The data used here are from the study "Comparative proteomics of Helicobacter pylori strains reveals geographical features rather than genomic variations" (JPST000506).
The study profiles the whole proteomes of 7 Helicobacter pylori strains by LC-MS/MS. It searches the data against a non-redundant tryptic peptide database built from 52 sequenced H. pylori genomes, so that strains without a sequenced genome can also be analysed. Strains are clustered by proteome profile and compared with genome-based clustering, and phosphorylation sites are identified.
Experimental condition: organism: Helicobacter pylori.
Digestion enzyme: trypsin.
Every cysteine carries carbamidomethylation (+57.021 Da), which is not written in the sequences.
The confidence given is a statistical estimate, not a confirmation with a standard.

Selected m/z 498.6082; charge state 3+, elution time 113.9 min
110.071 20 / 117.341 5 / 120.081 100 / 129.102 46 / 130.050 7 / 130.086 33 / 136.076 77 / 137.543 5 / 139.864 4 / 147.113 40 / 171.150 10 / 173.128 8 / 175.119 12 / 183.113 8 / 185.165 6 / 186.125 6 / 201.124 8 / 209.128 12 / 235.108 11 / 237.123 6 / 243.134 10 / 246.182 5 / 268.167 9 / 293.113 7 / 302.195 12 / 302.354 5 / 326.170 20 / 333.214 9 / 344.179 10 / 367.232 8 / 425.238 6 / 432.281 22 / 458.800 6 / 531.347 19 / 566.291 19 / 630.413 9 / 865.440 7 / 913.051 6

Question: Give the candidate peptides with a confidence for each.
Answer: IETVYEEVVVSVK, probability 99%

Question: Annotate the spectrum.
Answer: immonium Y (136.076) | y1-H2O (129.102) | y1 (147.113) | y1-NH3 (130.086) | y4 (432.281) | b3-H2O (326.170) | y5 (531.347) | b2 (243.134) | b3 (344.179) | y3 (333.214) | y6 (630.413) | int. TV-H2O (183.113) | int. TV (201.124) | int. TV-CO (173.128) | int. YE (293.113) | b4-H2O (425.238) | y2 (246.182)

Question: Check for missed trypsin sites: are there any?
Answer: No site was missed.

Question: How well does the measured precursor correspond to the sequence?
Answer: Error +0.2 ppm vs. calculated m/z 498.6081.

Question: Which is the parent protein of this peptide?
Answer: Bifunctional DNA-directed RNA polymerase subunit beta-beta' (rpoBC, O25806, Helicobacter pylori), residues 2365 to 2377.